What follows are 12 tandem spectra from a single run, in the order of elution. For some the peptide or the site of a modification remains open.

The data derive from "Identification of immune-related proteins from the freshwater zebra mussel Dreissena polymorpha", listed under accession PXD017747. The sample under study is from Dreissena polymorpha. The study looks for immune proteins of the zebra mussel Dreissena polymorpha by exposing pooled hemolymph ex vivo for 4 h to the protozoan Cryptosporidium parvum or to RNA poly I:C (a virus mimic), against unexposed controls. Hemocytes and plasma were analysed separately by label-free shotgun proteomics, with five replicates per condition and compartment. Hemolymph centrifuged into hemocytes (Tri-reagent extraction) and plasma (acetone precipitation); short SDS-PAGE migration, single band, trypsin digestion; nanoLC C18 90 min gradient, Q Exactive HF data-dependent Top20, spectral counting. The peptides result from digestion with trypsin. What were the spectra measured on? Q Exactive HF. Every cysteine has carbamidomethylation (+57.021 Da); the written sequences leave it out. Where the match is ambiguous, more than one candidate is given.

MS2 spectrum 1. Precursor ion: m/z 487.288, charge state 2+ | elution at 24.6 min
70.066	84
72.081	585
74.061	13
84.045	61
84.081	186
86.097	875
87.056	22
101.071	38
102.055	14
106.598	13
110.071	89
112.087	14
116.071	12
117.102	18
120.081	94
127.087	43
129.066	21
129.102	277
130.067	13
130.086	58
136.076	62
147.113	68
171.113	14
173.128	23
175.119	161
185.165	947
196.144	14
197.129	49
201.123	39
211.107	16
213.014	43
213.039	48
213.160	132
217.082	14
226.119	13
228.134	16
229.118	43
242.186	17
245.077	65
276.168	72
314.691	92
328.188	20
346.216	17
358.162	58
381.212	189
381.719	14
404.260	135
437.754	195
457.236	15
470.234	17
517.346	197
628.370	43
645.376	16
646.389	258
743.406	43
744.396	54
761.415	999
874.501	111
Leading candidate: VIEDK(carb)KAK
Estimated confidence: low, 40%
Could also be: VIEDKK(carb)AK - very low, 30%; VIDEK(carb)KAK - very low, 20%
Assigned peaks (best match): 72.081 immonium V | 84.045 immonium E-H2O | 84.081 immonium K-NH3 | 86.097 immonium L/I | 102.055 immonium E | 129.102 y1-H2O | 130.086 y1-NH3 | 147.113 y1 | 185.165 a2 | 201.123 y2-NH3 | 213.160 b2 | 217.082 internal-ED-CO | 245.077 internal-ED | 358.162 internal-IED | 381.212 y6++ | 437.754 y7++ | 517.346 y4 | 743.406 y6-H2O | 744.396 y6-NH3 | 761.415 y6 | 874.501 y7

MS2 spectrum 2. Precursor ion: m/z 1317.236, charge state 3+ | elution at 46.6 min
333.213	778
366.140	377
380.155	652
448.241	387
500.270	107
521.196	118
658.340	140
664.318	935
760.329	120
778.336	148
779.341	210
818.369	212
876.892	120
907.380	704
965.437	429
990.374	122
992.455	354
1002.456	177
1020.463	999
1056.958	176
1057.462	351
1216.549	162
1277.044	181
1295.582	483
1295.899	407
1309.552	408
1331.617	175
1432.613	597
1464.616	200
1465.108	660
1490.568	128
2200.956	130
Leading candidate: TTCGTKEEIPVDNAGM(ox)DCSIVQCREDSVDSEDSVK isolated at M+2
Estimated confidence: low, 55%
Could also be: TTCGTKEEIPVDN(deam)AGM(ox)DCSIVQCREDSVDSEDSVK isolated at M+1 - very low, 30%
The 1 Da shift has two readings: isotope or deamidation.
Assigned peaks (best match): 333.213 y3 | 448.241 y4 | 500.270 internal-KEEI | 521.196 b5 | 664.318 y6 | 760.329 b7-H2O | 778.336 b7 | 779.341 y7 | 876.892 y15++ | 907.380 b8 | 965.437 y9 | 1002.456 b9-H2O | 1020.463 b9 | 1056.958 y18++ | 1057.462 y18++ M+1 | 1331.617 b12 | 1432.613 y26-CH4SO++ | 1464.616 y26++ | 1465.108 y26++ M+1

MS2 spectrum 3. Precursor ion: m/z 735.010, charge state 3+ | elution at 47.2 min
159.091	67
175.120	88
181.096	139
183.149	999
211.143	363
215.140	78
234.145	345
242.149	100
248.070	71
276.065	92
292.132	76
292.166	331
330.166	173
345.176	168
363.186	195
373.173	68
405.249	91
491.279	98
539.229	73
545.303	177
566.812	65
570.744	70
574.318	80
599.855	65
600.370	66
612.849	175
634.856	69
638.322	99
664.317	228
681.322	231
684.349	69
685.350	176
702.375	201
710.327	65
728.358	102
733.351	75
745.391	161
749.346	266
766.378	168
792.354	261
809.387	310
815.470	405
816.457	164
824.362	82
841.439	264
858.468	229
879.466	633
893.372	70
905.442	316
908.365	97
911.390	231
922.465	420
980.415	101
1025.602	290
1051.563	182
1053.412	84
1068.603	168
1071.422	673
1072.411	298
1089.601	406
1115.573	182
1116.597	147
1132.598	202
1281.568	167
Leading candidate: no peptide assigned

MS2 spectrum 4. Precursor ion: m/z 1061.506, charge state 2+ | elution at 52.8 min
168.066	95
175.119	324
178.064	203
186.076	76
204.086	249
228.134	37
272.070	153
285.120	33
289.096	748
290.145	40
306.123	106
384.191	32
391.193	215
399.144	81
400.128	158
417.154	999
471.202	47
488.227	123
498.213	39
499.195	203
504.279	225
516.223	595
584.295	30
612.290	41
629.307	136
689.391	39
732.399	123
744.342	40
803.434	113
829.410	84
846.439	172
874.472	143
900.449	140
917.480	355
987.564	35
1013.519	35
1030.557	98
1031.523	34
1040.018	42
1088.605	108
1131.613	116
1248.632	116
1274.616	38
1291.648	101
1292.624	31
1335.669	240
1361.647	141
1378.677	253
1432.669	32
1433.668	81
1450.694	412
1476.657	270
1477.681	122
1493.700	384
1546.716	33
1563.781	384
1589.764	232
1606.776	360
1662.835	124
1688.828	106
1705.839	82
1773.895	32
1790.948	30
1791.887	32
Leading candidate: CQQVIDSCTIANGK(carb)ITDR
Estimated confidence: fairly high, 90%
Chemical formula: C84H144N28O32S2
Assigned peaks: 175.119 y1 | 228.134 internal-QV | 272.070 b2-NH3 | 289.096 b2 | 290.145 y2 | 391.193 y3 | 399.144 b3-H2O | 400.128 b3-NH3 | 417.154 b3 | 488.227 a4 | 498.213 b4-H2O | 499.195 b4-NH3 | 504.279 y4 | 516.223 b4 | 612.290 b5-NH3 | 629.307 b5 | 732.399 y6 | 744.342 b6 | 829.410 y7-NH3 | 846.439 y7 | 900.449 y8-NH3 | 917.480 y8 | 1030.557 y9 | 1131.613 y10 | 1274.616 y11-NH3 | 1291.648 y11 | 1361.647 y12-NH3 | 1378.677 y12 | 1476.657 y13-NH3 | 1493.700 y13 | 1589.764 y14-NH3 | 1606.776 y14 | 1688.828 y15-NH3 | 1705.839 y15

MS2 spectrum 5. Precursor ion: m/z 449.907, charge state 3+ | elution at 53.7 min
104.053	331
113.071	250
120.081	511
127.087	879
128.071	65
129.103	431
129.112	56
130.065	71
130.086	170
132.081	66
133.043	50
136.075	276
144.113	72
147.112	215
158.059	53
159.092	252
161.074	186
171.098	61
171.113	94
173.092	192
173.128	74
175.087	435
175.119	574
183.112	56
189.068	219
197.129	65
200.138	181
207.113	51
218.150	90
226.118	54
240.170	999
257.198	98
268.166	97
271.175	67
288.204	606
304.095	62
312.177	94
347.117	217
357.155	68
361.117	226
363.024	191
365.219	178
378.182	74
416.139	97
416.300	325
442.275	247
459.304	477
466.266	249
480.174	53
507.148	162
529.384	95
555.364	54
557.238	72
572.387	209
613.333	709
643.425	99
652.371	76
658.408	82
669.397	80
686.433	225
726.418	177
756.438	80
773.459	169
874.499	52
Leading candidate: IGMGDTSNLK(carb)IR
Estimated confidence: fairly high, 90%
Chemical formula: C55H98N18O19S
Assigned peaks: 104.053 immonium M | 129.112 immonium R | 171.113 b2 | 175.119 y1 | 271.175 y2-NH3 | 288.204 y2 | 304.095 internal-MGD | 361.117 internal-GMGD | 442.275 y3-NH3 | 459.304 y3 | 555.364 y4-NH3 | 557.238 b6-H2O | 572.387 y4 | 669.397 y5-NH3 | 686.433 y5 | 756.438 y6-NH3 | 773.459 y6 | 874.499 y7

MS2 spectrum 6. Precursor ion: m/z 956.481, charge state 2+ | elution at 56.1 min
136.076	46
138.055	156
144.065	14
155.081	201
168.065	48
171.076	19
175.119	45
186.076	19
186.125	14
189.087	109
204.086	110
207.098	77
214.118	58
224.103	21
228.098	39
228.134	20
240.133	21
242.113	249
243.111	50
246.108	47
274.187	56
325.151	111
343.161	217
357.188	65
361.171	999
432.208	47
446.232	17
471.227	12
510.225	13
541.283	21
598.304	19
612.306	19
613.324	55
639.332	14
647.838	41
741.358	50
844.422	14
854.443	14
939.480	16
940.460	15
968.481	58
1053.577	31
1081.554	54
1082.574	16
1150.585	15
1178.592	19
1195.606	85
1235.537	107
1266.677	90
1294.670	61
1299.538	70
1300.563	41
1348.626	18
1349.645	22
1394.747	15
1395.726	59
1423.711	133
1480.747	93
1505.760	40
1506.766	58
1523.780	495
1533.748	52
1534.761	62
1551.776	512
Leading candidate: EARPGTELNLNVEGAPGST
Estimated confidence: fairly high, 90%
Chemical formula: C79H130N24O31 | Peptide ends: one end was not made by the enzyme
Assigned peaks: 155.081 internal-PG | 186.125 internal-NV-CO | 189.087 y2-H2O | 207.098 y2 | 214.118 internal-NV | 224.103 internal-PGS-H2O | 228.134 internal-LN | 242.113 internal-PGS | 246.108 y3-H2O | 343.161 y4-H2O | 357.188 b3 | 361.171 y4 | 432.208 y5 | 471.227 y6-H2O | 541.283 b10++ | 598.304 b11++ | 612.306 b6 | 639.332 b12-NH3++ | 647.838 b12++ | 741.358 b7 | 844.422 b17-H2O++ | 854.443 b8 | 968.481 b9 | 1081.554 b10 | 1178.592 b11-NH3 | 1195.606 b11 | 1266.677 a12 | 1294.670 b12 | 1395.726 a13 | 1423.711 b13 | 1480.747 b14 | 1523.780 a15 | 1533.748 b15-H2O | 1534.761 b15-NH3 | 1551.776 b15

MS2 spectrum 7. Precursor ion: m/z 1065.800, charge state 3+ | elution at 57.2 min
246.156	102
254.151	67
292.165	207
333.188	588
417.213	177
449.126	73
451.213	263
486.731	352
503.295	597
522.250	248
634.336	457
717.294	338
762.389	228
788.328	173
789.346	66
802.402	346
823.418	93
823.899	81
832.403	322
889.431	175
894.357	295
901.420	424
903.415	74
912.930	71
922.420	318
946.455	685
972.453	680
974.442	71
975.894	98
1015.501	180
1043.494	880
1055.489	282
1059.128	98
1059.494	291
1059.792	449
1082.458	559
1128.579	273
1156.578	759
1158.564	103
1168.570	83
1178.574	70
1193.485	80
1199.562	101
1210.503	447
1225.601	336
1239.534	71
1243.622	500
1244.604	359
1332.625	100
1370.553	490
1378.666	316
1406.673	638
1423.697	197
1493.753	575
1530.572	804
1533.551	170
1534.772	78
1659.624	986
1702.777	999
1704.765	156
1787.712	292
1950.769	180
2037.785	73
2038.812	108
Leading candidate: CAVRDDALAALSYKECCQCCQMGLSAR isolated at M+2
Estimated confidence: high, 99%
Chemical formula: C126H209N41O44S6
Assigned peaks: 246.156 y2 | 292.165 internal-YK | 333.188 y3 | 449.126 internal-CCQ | 451.213 b8++ | 486.731 b9++ | 503.295 y5 | 522.250 b10++ | 634.336 y6 | 717.294 b6 | 762.389 y7 | 788.328 b7 | 823.899 b15-NH3++ | 832.403 b15++ | 894.357 y14++ | 901.420 b8 | 903.415 b16-H2O++ | 922.420 y8 | 972.453 b9 | 975.894 y15++ | 1015.501 a10 | 1043.494 b10 | 1059.128 precursor-H2O+++ | 1082.458 y9 | 1128.579 a11 | 1156.578 b11 | 1193.485 y10-NH3 | 1210.503 y10 | 1225.601 b12-H2O | 1243.622 b12 | 1370.553 y11 | 1406.673 b13 | 1530.572 y12 | 1534.772 b14 | 1659.624 y13 | 1787.712 y14 | 1950.769 y15 | 2037.785 y16

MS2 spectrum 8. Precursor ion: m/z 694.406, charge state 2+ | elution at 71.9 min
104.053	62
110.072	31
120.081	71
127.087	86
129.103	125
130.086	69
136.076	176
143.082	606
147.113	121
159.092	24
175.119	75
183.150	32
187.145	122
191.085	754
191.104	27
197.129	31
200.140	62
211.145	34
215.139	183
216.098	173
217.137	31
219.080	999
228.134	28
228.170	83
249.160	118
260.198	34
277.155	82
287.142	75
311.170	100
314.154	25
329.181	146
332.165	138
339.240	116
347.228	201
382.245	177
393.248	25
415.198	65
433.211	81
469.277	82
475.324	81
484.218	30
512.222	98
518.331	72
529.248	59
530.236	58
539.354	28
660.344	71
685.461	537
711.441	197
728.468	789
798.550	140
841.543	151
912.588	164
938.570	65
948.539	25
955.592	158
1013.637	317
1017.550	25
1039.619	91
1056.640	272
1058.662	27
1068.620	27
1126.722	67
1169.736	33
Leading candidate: SMITNLPLK(carb)SLK
Estimated confidence: fairly high, 90%
Chemical formula: C61H110N16O18S
Assigned peaks: 104.053 immonium M | 129.103 y1-H2O | 130.086 y1-NH3 | 147.113 y1 | 183.150 internal-LP-CO | 187.145 internal-IT-CO | 191.085 a2 | 197.129 internal-IT-H2O | 200.140 internal-NL-CO | 211.145 internal-LP | 215.139 internal-IT | 216.098 internal-TN | 219.080 b2 | 228.134 internal-NL | 260.198 y2 | 311.170 internal-ITN-H2O | 314.154 b3-H2O | 329.181 internal-ITN | 332.165 b3 | 347.228 y3 | 382.245 internal-PLK(carb) | 415.198 b4-H2O | 433.211 b4 | 469.277 internal-PLK(carb)S | 518.331 y4 | 529.248 b5-H2O | 530.236 b5-NH3 | 660.344 b6 | 711.441 y6-NH3 | 728.468 y6 | 841.543 y7 | 938.570 y8-NH3 | 955.592 y8 | 1039.619 y9-NH3 | 1056.640 y9 | 1169.736 y10

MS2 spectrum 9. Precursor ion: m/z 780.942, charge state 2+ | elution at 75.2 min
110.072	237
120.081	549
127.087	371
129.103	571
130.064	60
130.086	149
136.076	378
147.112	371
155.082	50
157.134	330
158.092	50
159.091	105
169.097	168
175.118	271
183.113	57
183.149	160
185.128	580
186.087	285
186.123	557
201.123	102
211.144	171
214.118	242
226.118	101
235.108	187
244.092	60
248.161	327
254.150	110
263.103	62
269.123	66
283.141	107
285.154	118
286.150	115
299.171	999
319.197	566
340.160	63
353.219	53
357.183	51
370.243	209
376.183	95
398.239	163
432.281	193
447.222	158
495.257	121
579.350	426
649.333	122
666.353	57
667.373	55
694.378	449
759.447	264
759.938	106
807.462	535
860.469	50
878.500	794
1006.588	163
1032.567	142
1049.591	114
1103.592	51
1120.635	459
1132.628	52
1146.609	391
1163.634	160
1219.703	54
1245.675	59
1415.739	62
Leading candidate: IANVNK(carb)ALDFIATK
Estimated confidence: fairly high, 90%
Chemical formula: C70H117N19O21
Assigned peaks: 120.081 immonium F | 129.103 y1-H2O | 130.086 y1-NH3 | 147.112 y1 | 157.134 a2 | 158.092 internal-AN-CO | 185.128 b2 | 186.087 internal-AN | 186.123 internal-NV-CO | 214.118 internal-NV | 235.108 internal-DF-CO | 248.161 y2 | 263.103 internal-DF | 285.154 internal-ANV | 286.150 internal-NK(carb) | 299.171 b3 | 319.197 y3 | 370.243 a4 | 398.239 b4 | 432.281 y4 | 447.222 internal-ALDF | 495.257 b5-NH3 | 579.350 y5 | 666.353 b6-NH3 | 694.378 y6 | 807.462 y7 | 878.500 y8 | 1032.567 y9-NH3 | 1049.591 y9 | 1146.609 y10-NH3 | 1163.634 y10 | 1245.675 y11-NH3

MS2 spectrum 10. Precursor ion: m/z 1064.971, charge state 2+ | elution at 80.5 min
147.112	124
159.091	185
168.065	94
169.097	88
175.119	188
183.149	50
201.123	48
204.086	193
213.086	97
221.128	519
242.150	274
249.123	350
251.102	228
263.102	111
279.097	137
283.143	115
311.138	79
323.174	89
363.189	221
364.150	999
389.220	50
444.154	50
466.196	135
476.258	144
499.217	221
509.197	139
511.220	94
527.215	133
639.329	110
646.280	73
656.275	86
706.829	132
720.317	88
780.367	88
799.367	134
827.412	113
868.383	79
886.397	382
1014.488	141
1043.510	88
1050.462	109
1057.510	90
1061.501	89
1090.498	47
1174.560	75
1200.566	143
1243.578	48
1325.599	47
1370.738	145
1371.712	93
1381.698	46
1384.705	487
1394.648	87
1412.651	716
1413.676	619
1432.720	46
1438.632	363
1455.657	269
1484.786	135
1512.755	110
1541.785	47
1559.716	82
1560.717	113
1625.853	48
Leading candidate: unknown

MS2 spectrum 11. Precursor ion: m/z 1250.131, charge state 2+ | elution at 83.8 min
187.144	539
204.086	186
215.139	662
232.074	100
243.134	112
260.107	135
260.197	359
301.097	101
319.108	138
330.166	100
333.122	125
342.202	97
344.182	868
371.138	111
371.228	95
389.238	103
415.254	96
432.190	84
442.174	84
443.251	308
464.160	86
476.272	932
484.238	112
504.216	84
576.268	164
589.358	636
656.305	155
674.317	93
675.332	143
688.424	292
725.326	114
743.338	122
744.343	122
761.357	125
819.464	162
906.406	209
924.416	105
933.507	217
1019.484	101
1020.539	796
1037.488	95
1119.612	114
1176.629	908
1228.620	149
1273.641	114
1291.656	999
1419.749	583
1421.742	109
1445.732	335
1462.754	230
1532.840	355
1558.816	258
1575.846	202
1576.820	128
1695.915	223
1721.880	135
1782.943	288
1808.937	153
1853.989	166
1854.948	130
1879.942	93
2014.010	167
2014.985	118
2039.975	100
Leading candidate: TLEVCASYLK(carb)DGVSNMVISEIK
Estimated confidence: fairly high, 90%
Chemical formula: C107H179N27O37S2
Assigned peaks: 187.144 a2 | 215.139 b2 | 232.074 internal-CA | 243.134 internal-LE | 260.107 internal-VC | 260.197 y2 | 301.097 internal-CAS-H2O | 319.108 internal-CAS | 330.166 internal-ISE | 333.122 internal-SNM | 342.202 internal-LEV | 344.182 b3 | 371.228 y3-H2O | 389.238 y3 | 415.254 a4 | 432.190 internal-VSNM | 443.251 b4 | 476.272 y4 | 589.358 y5 | 656.305 b6-H2O | 674.317 b6 | 688.424 y6 | 743.338 b7-H2O | 761.357 b7 | 819.464 y7 | 924.416 b8 | 933.507 y8 | 1019.484 b9-H2O | 1020.539 y9 | 1037.488 b9 | 1119.612 y10 | 1176.629 y11 | 1273.641 y12-H2O | 1291.656 y12 | 1445.732 y13-NH3 | 1462.754 y13 | 1558.816 y14-NH3 | 1575.846 y14 | 1721.880 y15-NH3 | 1879.942 y17-NH3 | 2039.975 y18-NH3

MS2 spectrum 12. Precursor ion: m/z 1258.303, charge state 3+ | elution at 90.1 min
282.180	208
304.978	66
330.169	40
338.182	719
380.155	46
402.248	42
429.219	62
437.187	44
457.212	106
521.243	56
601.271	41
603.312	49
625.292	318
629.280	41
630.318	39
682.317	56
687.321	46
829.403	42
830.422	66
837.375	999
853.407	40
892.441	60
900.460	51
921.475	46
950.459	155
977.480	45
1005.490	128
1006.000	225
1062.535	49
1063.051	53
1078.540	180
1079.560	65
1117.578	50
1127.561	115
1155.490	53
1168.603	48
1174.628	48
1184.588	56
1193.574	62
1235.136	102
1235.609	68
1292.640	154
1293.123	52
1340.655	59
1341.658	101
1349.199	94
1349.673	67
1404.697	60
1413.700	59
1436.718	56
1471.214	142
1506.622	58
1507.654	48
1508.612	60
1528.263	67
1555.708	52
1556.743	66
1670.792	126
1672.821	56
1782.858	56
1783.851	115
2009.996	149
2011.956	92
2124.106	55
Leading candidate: VTVSDNTLDELDTIMIGGILN(deam)SQFDKIPDTADYR isolated at M+2
Estimated confidence: low, 45%
Could also be: VTVSDNTLDELDTIMIGGILNSQ(deam)FDKIPDTADYR isolated at M+2 - low, 45%
Assigned peaks (best match): 282.180 b3-H2O | 330.169 internal-TLD | 338.182 y2 | 625.292 y5 | 830.422 b8 | 837.375 y7 | 892.441 y15++ | 950.459 y8 | 977.480 y17++ | 1006.000 y18++ | 1062.535 y19++ | 1078.540 y9 | 1184.588 y21++ | 1193.574 y10 | 1235.136 y22++ | 1292.640 y23++ | 1340.655 y11 | 1341.658 y11 M+1 | 1349.199 y24++ | 1404.697 y25-H2O++ | 1413.700 y25++ | 1471.214 y26++ | 1555.708 y13 | 1670.792 y14 | 1783.851 y15